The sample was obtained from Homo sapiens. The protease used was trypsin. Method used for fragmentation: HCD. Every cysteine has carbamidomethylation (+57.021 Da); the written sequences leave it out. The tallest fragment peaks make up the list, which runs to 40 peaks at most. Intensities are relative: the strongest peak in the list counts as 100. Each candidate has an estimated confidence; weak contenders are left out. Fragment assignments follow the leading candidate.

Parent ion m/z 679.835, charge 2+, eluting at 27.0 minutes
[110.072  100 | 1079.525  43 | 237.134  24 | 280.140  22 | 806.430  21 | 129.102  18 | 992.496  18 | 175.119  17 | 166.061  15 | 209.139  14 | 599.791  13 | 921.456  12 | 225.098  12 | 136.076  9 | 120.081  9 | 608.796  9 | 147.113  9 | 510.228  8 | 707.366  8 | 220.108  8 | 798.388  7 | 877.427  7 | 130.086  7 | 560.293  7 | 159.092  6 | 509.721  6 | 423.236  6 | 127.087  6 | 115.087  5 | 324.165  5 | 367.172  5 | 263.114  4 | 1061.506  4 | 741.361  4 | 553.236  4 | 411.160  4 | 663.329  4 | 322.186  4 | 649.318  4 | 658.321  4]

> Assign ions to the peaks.
175.119: y1 +R, 322.186: y2 +F, 423.236: y3 +T, 560.293: y4 +H, 707.366: y5 +F, 806.430: y6 +V, 921.456: y7 +D, 992.496: y8 +A, 1079.525: y9 +S, 608.796: y10 2+ +H, 280.140: b2 +(+43.01)-VH, 367.172: b3 +S, 553.236: b5 +AD, 1061.506: y9-H2O, 599.791: y10-H2O 2+, 115.087: a1, 225.098: internal HS, 411.160: internal HSAD, 110.072: Imm-H, 120.081: Imm-F

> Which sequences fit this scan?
{"(+43.01)-VHSADVFHTFR": 0.99}

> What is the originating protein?
Prostacyclin synthase (PTGIS, Q16647), residues 198 to 208.

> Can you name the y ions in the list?
y1, y2, y3, y4, y5, y6, y7, y8, y9 and y10.

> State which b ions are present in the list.
b2, b3 and b5.